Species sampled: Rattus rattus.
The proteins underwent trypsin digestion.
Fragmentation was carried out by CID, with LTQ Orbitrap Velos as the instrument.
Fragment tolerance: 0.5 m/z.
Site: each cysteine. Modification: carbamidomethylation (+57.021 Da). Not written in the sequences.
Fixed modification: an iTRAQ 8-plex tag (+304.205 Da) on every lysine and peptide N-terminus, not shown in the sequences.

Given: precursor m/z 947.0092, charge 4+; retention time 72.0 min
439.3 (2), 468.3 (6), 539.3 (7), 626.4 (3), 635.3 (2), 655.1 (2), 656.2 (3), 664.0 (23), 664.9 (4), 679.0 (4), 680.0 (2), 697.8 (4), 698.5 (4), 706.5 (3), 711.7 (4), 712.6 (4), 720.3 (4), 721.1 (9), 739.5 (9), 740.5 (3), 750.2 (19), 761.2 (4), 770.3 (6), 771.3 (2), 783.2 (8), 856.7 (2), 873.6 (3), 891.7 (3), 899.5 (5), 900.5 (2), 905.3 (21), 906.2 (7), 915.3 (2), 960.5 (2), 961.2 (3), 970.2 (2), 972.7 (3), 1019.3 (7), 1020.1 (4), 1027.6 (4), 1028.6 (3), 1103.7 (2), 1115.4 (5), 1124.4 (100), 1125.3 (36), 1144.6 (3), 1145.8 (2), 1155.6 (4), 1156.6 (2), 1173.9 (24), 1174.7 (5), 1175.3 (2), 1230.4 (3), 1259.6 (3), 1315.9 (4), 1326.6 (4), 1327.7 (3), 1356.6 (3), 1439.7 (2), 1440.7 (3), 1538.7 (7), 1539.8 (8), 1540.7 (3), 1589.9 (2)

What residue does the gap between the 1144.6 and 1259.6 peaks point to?
Observed 115.0, residue mass 115.0, matched to aspartate (D).

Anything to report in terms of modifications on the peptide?
No reportable modification.

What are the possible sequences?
{"YASICQQNGIVPIVEPEILPDGDHDLKR": 0.99}

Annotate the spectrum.
* 468.3 = b1
* 539.3 = b2
* 626.4 = b3
* 664.0 = b9(2+)
* 739.5 = b4
* 740.5 = b4 isotope
* 750.2 = y17(3+)
* 899.5 = b5
* 900.5 = b5 isotope
* 905.3 = y13(2+)
* 972.7 = y5
* 1019.3 = y15(2+)
* 1027.6 = b6
* 1124.4 = y17(2+)
* 1144.6 = y7
* 1155.6 = b7
* 1156.6 = b7 isotope
* 1173.9 = y18(2+)
* 1230.4 = y19(2+)
* 1259.6 = y8
* 1315.9 = y21(2+)
* 1326.6 = b9
* 1327.7 = b9 isotope
* 1439.7 = b10
* 1538.7 = b11
* 1539.8 = b11 isotope

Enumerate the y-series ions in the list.
y5, y7, y8, y13, y15, y17, y18, y19 and y21.

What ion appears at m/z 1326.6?
m/z 1326.6 represents b9, namely the first 9 residues (YASICQQNG), charge 1+.